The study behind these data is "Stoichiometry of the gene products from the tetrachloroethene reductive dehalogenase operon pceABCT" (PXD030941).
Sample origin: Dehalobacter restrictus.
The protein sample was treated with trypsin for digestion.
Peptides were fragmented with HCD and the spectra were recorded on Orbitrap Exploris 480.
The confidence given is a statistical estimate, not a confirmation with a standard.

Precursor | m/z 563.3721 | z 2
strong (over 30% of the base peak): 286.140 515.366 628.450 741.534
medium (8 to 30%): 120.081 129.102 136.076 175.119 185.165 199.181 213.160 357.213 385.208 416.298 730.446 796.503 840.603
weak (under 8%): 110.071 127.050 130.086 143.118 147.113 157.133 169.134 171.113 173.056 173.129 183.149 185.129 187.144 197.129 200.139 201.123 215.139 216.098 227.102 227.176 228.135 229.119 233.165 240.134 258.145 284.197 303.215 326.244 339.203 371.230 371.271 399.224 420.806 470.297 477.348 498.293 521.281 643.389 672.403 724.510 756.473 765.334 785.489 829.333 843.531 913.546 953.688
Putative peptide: GDLVLLVLKR
Chance of being right: 99%
Molecular formula: C52H96N14O13
Precursor mass error: +1.3 ppm
Explained intensity: 70%
From protein: AMP-binding protein (GQ588_09185, A0A857DHM1)
Organism: Dehalobacter restrictus
Observed mass: 1124.730 Da
Marked peaks: y6 = 741.534 | y5 = 628.450 | b3 = 286.140 | y4 = 515.366 | y7 = 840.603 | y1 = 175.119 | b4 = 385.208 | y3 = 416.298 | internal LV-28 = 185.165 | internal LL-28 = 199.181 | internal LV = 213.160 | a4 = 357.213 | a3 = 258.145 | y6^2+ = 371.271 | b5 = 498.293 | internal DL-28 = 201.123 | internal LVL = 326.244 | internal LL = 227.176 | y7^2+ = 420.806 | y2 = 303.215 | a5 = 470.297 | y6-17 = 724.510 | internal DL = 229.119 | y8 = 953.688 | y8^2+ = 477.348 | b2 = 173.056